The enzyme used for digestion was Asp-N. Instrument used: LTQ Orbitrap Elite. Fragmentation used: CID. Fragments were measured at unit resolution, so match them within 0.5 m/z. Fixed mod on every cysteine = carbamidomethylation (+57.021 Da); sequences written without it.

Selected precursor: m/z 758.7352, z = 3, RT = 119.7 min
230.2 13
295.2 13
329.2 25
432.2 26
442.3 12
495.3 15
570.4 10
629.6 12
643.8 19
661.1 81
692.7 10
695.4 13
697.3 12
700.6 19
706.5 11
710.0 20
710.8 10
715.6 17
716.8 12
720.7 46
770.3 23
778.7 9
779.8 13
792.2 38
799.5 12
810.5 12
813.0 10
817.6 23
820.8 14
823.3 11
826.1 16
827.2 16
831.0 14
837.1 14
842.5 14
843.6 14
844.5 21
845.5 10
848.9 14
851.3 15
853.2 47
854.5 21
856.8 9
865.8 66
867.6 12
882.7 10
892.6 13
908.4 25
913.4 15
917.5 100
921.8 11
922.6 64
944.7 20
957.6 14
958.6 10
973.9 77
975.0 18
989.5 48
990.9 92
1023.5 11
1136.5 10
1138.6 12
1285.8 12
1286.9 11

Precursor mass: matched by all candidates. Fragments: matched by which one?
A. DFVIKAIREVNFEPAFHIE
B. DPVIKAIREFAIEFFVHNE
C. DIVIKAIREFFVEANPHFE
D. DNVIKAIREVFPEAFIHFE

Option D, DNVIKAIREVFPEAFIHFE. The b and y ion matches total 7 for A, 3 for B, 11 for C and 22 for D.

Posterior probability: 99%
Peak annotations:
* 295.2 = y2
* 432.2 = y3
* 989.5 = y8
* 495.3 = y8++
* 1136.5 = y9
* 817.6 = y13++
* 853.2 = y14++
* 973.9 = y16++
* 1023.5 = y17++
* 720.7 = y18+++
* 230.2 = b2
* 329.2 = b3
* 442.3 = b4
* 570.4 = b5
* 1138.6 = b10
* 1285.8 = b11
* 792.2 = b14++
* 865.8 = b15++
* 990.9 = b17++
* 661.1 = b17+++
* 710.0 = b18+++
* 892.6 = y7 or b8-H2O
* 1286.9 = b11 iso1